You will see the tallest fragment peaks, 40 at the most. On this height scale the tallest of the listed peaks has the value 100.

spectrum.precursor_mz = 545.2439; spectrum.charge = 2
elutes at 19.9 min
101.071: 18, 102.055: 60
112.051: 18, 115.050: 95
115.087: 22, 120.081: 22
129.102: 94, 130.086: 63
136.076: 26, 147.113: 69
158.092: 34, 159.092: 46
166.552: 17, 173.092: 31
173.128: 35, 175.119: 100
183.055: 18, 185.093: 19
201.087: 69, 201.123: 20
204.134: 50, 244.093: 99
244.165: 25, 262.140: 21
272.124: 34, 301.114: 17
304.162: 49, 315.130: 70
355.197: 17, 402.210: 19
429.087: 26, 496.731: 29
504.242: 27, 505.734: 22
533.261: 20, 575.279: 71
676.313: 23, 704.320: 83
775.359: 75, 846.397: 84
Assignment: [Carbamyl]-AEAAEAAEER
Estimated probability: 0.99
Matched intensity: 56%
Source protein: Hamartin (TSC1, Q92574)
Species: Homo sapiens
Peak labels:
101.071: 18 <n/a>, 102.055: 60 <immonium E>
112.051: 18 <n/a>, 115.050: 95 <b1>
115.087: 22 <n/a>, 120.081: 22 <n/a>
129.102: 94 <n/a>, 130.086: 63 <n/a>
136.076: 26 <n/a>, 147.113: 69 <n/a>
158.092: 34 <y1-NH3>, 159.092: 46 <n/a>
166.552: 17 <n/a>, 173.092: 31 <EA-CO internal>
173.128: 35 <n/a>, 175.119: 100 <y1>
183.055: 18 <n/a>, 185.093: 19 <n/a>
201.087: 69 <EA internal>, 201.123: 20 <n/a>
204.134: 50 <n/a>, 244.093: 99 <b2>
244.165: 25 <n/a>, 262.140: 21 <n/a>
272.124: 34 <EAA internal>, 301.114: 17 <n/a>
304.162: 49 <y2>, 315.130: 70 <b3>
355.197: 17 <n/a>, 402.210: 19 <n/a>
429.087: 26 <n/a>, 496.731: 29 <n/a>
504.242: 27 <y4>, 505.734: 22 <n/a>
533.261: 20 <n/a>, 575.279: 71 <y5>
676.313: 23 <n/a>, 704.320: 83 <y6>
775.359: 75 <y7>, 846.397: 84 <y8>

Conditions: Taxonomy: Homo sapiens. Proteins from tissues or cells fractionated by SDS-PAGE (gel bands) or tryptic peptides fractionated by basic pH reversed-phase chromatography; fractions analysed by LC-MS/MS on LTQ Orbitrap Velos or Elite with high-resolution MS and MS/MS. Sample details: clinical group: histologically normal; time: adult; material: adrenal gland; extract: basic reversed-phase peptide fractionation; method: basic reversed-phase fractionation, LTQ Orbitrap Velos; fraction: 01. Digestion enzyme: trypsin. How were the ions fragmented? By HCD.